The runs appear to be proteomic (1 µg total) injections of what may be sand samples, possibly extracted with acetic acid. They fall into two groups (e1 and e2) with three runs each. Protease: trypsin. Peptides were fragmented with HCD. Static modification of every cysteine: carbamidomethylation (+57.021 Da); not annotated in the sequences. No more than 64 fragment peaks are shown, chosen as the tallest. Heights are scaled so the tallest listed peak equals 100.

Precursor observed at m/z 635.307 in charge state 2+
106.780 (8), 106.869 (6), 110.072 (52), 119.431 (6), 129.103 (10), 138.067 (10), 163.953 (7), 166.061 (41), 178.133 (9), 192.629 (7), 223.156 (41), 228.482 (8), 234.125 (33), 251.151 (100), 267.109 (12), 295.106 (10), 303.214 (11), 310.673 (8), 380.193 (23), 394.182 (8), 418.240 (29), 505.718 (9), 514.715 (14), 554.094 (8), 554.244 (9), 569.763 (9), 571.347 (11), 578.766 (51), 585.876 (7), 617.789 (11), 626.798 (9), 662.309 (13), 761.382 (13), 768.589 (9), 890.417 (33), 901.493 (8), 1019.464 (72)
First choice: LHEEVEDDRK
Reliability: secure
PTMs: none
Theoretical neutral mass: 1268.5997 Da
Backbone bonds with an ion: 7 of 9
Precursor neutral mass: 1268.599 Da
Ion assignments:
m/z 110.07: imm. H
m/z 129.10: y1-H2O
m/z 223.16: a2
m/z 251.15: b2
m/z 267.11: HE internal
m/z 303.21: y2
m/z 380.19: b3
m/z 418.24: y3
m/z 569.76: y9-H2O²⁺
m/z 578.77: y9²⁺
m/z 626.80: p-NH3²⁺
m/z 662.31: y5
m/z 761.38: y6
m/z 890.42: y7
m/z 1019.46: y8